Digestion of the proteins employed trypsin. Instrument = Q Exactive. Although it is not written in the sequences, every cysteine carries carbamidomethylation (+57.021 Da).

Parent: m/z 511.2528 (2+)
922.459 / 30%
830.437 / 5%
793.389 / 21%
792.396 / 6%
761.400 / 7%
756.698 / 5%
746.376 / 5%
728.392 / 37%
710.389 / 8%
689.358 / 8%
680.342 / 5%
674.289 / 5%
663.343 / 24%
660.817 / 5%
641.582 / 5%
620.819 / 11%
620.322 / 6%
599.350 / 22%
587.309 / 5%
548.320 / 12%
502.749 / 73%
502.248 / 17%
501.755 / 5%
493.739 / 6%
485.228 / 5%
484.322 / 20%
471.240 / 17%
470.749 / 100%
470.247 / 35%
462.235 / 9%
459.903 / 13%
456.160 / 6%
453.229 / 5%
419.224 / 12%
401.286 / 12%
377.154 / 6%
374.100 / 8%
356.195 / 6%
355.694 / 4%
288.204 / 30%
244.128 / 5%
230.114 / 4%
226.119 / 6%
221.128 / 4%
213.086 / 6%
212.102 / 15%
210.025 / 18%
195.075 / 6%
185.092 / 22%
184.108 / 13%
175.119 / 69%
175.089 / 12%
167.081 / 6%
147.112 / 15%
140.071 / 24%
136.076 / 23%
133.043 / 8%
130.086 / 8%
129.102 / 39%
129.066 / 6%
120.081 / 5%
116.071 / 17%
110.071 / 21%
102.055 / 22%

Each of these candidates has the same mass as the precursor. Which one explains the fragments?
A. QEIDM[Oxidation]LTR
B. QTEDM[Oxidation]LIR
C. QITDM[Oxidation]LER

(B)

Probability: 0.99
Interpreted peaks: y1 175.119, y2 288.204, y3 401.286, y4 548.320, y5 663.343, y6 792.396, b2 230.114, y4-CH4SO 484.322, y5-CH4SO 599.350, y6-CH4SO 728.392, b2-H2O 212.102, b2-NH3 213.086, prec-H2O^2 502.248, prec-NH3^2 502.749, Imm-E 102.055